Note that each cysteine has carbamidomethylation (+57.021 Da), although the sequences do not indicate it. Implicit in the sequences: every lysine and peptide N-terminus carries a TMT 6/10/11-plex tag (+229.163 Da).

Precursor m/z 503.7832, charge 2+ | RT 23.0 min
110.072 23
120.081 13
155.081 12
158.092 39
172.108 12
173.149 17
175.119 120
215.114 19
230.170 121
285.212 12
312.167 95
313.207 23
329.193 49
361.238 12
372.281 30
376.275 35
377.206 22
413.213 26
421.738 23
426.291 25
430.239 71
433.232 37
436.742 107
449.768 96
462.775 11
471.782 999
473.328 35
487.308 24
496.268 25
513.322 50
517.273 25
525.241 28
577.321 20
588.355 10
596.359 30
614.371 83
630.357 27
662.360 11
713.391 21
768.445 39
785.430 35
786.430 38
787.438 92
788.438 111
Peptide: M[Oxidation]LSTPGR (prob. 0.99)
Chemical formula: C39[13C]4H76N11[15N]O13S | Theoretical neutral mass: 1005.5480 Da | Precursor error: +3.8 ppm | Matched intensity: 67% | Cleavages seen: 5 of 6 | Protein match: TBC1 domain family member 1 (Tbc1d1, A0A8I5ZMX5) | Position in protein: 866-872
Assignments:
ion	m/z
p-64^2	471.782
intact tag	230.170
y(1)	175.119
y(3)-17	312.167
b(4)-64	614.371
y(4)	430.239
b(3)-64	513.322
y(3)	329.193
y(1)-17	158.092
b(6)-64	768.445
y(6)	630.357
y(4)-17	413.213
b(2)-64	426.291
y(5)	517.273
b(1)	377.206
b(3)	577.321
y(2)-17	215.114

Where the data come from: In terms of species, the sample is from Rattus norvegicus. For digestion, trypsin was used. Fragmentation was carried out by HCD, with Q Exactive as the instrument.